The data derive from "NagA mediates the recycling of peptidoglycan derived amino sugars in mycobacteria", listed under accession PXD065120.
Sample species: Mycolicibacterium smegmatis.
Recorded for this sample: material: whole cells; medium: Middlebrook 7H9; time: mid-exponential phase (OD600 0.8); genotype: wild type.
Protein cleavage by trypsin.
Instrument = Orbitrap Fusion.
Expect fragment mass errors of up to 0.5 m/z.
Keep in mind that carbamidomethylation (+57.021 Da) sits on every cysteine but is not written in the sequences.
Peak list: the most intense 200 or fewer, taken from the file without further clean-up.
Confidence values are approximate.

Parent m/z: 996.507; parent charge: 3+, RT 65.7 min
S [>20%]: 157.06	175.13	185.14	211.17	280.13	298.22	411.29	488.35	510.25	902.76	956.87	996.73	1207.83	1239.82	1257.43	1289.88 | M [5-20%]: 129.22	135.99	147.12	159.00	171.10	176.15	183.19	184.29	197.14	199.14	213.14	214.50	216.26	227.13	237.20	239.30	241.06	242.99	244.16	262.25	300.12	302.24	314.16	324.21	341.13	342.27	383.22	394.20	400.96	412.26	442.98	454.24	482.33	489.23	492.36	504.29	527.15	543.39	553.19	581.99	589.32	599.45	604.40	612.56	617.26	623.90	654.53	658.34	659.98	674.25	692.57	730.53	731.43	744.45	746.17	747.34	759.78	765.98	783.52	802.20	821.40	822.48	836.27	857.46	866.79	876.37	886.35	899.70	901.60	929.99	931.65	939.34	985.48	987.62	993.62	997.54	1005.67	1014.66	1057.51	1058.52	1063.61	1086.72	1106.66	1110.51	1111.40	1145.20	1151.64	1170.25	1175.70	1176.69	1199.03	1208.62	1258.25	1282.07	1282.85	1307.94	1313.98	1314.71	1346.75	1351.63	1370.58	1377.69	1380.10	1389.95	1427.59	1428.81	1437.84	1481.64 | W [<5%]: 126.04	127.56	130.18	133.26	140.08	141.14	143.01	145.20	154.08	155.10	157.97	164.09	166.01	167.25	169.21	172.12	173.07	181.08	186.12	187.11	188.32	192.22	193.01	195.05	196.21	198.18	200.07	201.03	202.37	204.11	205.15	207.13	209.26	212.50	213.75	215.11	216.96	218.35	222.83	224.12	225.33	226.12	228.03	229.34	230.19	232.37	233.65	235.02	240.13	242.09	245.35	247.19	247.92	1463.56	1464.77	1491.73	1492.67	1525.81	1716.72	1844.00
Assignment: SPILVGGQM(+15.99)LNLQEPSHLHVM(+15.99)GEVVDR (confidence 0.99)
PTMs: oxidation on M9 and oxidation on M21
Formula: C128H211N37O41S2
Theoretical neutral mass: 2986.5005 Da
Matched intensity: 22%
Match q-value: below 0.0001
Protein: Galactofuranosyltransferase GlfT2 (glfT2, A0R628)
Measured neutral mass: 2986.499 Da
Order taken from the database: S1-P2, G6-N11, L12-E14, P15-S16, H17-L18, H19-V20, V24-D26
Peak annotations: y1 = 175.13; y4 = 488.35; y5 = 617.26; y6 = 674.25; y7 = 821.40; y9 = 1057.51; y11++ = 654.53; y13 = 1491.73; y16++ = 931.65; y22++ = 1239.82; b2 = 185.14; b3 = 298.22; b4 = 411.29; y12-NH3 = 1377.69; b5-H2O = 492.36; a5 = 482.33; a2 or y1-H2O = 157.06; b4 isotope = 412.26; y13 isotope = 1492.67